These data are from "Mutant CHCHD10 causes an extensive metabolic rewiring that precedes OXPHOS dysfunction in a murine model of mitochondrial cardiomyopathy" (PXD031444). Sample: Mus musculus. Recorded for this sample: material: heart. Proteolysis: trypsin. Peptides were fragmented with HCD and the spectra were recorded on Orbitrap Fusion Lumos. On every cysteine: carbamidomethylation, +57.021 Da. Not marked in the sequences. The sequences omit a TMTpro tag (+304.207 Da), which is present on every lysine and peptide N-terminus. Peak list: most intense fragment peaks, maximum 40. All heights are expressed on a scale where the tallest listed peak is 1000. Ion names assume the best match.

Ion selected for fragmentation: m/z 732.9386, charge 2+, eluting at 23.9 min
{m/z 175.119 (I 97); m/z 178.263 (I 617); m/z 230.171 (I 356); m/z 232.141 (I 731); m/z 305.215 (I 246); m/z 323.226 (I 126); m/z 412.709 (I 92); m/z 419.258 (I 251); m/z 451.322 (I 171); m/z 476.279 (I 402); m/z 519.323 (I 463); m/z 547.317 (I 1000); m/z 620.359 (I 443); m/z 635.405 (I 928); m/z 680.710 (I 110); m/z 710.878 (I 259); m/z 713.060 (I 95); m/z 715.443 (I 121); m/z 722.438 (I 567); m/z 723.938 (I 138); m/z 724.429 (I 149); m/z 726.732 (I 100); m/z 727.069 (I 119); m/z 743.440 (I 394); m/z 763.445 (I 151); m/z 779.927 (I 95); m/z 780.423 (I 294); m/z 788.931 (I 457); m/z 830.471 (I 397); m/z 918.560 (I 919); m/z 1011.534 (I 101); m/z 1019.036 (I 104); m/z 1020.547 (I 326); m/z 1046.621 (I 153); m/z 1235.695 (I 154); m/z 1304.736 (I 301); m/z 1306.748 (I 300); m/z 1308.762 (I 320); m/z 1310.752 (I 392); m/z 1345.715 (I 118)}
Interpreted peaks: 451.322 -> y1+ | 635.405 -> y3+ | 722.438 -> y4+ | 918.560 -> y6+ | 1046.621 -> y8+ | 419.258 -> b1+ | 476.279 -> b2+ | 547.317 -> b3+ | 743.440 -> b5+ | 830.471 -> b6+ | 519.323 -> a3+ | 715.443 -> a5+ | 723.938 -> prec-H2O++ | 724.429 -> prec-NH3++ | 305.215 -> cleaved tag
Call: NGAPVSPSK 99%
Modifications: only the fixed ones; Molecular formula: C52[13C]14H111N13[15N]4O19; Theoretical neutral mass: 1463.8593 Da; Precursor error: +2.3 ppm; Bond coverage: 6 of 8; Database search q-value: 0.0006; From protein: Myomesin-1 (Myom1, Q62234); Location: 426-434; Measured neutral mass: 1463.863 Da; Order taken from the database: P4-V5, P7-S8